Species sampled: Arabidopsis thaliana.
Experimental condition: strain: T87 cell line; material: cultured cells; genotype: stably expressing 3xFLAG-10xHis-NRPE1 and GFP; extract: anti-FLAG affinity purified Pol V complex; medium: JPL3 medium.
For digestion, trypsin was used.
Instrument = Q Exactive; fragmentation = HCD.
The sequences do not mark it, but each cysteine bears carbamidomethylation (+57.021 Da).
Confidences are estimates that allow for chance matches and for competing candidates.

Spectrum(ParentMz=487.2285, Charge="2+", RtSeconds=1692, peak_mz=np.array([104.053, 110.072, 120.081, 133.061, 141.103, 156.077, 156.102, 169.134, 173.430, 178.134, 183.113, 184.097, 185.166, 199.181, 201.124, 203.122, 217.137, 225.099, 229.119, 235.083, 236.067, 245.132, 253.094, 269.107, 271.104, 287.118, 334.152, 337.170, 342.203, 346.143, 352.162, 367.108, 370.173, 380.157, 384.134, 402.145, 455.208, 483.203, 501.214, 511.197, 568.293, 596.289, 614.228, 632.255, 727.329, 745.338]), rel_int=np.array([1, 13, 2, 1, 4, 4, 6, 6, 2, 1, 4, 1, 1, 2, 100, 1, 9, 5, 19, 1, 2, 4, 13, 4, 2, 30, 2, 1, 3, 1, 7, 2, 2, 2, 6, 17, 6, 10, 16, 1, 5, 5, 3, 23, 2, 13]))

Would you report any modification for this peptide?
No modification to report.

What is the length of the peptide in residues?
Length: 8 residues.

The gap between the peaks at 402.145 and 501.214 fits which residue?
Measured gap 99.069 versus residue mass 99.068: a match to valine (V).

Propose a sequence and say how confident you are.
DIIMVDHM, probability 0.99

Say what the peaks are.
- y2, 287.118
- y3, 402.145
- y4, 501.214
- y5, 632.255
- y6, 745.338
- b2, 229.119
- b3, 342.203
- y2-18, 269.107
- y3-18, 384.134
- y4-18, 483.203
- y6-18, 727.329
- a2, 201.124
- internal IM-28, 217.137
- internal DH-28, 225.099
- internal IM, 245.132
- internal DH, 253.094
- internal MVD, 346.143
- internal VDH, 352.162
- immonium M, 104.053
- immonium H, 110.072